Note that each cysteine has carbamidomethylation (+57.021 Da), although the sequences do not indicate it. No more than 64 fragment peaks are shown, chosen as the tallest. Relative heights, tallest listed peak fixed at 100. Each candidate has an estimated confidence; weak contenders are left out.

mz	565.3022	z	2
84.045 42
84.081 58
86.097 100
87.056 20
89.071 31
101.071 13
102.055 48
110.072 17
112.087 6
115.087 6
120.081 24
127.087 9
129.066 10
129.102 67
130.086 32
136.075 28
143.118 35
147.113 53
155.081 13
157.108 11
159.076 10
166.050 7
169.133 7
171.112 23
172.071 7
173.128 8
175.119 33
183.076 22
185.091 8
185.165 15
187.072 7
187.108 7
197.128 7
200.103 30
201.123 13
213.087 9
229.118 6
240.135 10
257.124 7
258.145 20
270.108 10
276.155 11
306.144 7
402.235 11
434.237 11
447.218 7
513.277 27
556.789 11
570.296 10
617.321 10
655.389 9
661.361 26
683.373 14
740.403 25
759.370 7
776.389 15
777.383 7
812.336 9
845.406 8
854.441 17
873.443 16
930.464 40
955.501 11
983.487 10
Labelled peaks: 84.05 immonium E-H2O | 84.08 immonium K-NH3 | 86.10 immonium L/I | 87.06 immonium N | 101.07 immonium Q | 102.06 immonium E | 112.09 immonium R-NH3 | 129.10 y1-H2O+ | 130.09 y1-NH3+ | 147.11 y1+ | 258.15 y2-H2O+ | 276.16 y2+ | 447.22 y4+ | 513.28 b4+ | 556.79 p-NH3++ | 570.30 b5+ | 617.32 y6+ | 740.40 b7+ | 854.44 b8+ | 983.49 b9+
Ranking:
  RQLDGLGNEK - 99%
Mods: none
Formula: C46H80N16O17
Error: +1.0 ppm
Share of listed intensity explained: 49%
Measured neutral mass: 1128.590 Da
Stretches of unproven order: R1-D4
Likely co-fragmented peptide: AQGPDGGLTASR, 2+, precursor 565.28. Ions: 175.12 y1+ | 200.10 b2+ | 257.12 b3+ | 434.24 y4+ | 661.36 y7+ | 776.39 y8+ | 873.44 y9+ | 930.46 y10+

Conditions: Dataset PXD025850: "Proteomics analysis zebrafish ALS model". Material from Danio rerio was analysed. The sample: material: whole larvae; time: 6 days post fertilization. Enzyme: trypsin. The instrument was Q Exactive.